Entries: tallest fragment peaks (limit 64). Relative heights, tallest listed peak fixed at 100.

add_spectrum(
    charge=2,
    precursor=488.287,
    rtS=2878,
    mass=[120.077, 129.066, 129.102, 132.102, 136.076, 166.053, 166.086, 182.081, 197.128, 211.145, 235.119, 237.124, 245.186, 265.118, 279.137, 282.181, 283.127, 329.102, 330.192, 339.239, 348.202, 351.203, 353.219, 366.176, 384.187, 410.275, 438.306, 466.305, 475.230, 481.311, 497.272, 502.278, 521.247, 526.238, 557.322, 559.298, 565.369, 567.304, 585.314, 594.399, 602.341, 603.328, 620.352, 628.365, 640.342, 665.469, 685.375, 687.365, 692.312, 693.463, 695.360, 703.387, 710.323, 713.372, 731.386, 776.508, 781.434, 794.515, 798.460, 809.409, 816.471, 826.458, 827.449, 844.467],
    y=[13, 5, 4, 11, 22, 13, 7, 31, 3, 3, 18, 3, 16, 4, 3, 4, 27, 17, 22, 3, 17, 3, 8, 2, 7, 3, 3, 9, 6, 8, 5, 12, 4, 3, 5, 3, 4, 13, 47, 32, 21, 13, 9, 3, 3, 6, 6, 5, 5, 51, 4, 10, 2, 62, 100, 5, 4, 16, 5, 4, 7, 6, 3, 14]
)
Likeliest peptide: HPLPGTQLL (99%)
Chemical formula: C45H74N12O12 | Cleavages seen: 6 of 8 | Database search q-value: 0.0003 | Protein match: 2-methoxy-6-polyprenyl-1,4-benzoquinol methylase, mitochondrial (COQ5, Q5HYK3) | Protein positions: 103-111 | Taxon: Homo sapiens | Observed mass: 974.559 Da | Order not fixed by the main ion series: H1-P2, P4-G5
Fragment assignments:
132.102 → y(1)
211.145 → PL internal
235.119 → b(2)
245.186 → y(2)
330.192 → b(3)-H2O
348.202 → b(3)
384.187 → PGTQ internal
497.272 → PGTQL internal
502.278 → b(5)
585.314 → b(6)-H2O
603.328 → b(6)
628.365 → y(6)
703.387 → a(7)
713.372 → b(7)-H2O
731.386 → b(7)
816.471 → a(8)
826.458 → b(8)-H2O
827.449 → b(8)-NH3
844.467 → b(8)

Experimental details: The sample material stems from Homo sapiens. Experimental condition: strain: C1R.B*35:01; material: B-lymphoblastoid cells; genotype: transfected with HLA-B*35:01; treatment: uninfected; extract: HLA class I peptides immunopurified with W6/32 antibody; fraction: pool 1. No digest: the peptides were measured without adding a protease. Data were collected on Q Exactive.